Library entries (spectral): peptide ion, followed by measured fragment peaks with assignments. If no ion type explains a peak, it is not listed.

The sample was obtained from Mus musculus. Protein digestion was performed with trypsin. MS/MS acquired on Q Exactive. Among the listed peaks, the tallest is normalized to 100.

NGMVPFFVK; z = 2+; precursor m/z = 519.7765
```
72.08;3 immonium V
104.05;4 immonium M
120.08;4 immonium F
129.10;4 y1-H2O+
144.08;3 a2+
147.11;3 y1+
172.07;7 b2+
217.13;5 PF-CO internal
245.13;13 PF internal
246.18;4 y2+
285.10;3 b3-H2O+
286.09;5 b3-NH3+
303.11;18 b3+
319.19;4 y5++
344.20;3 VPF internal
392.20;40 PFF internal
393.25;15 y3+
491.27;23 VPFF internal
540.32;9 y4+
637.37;100 y5+
736.44;25 y6+
```
Assignment confidence: 99%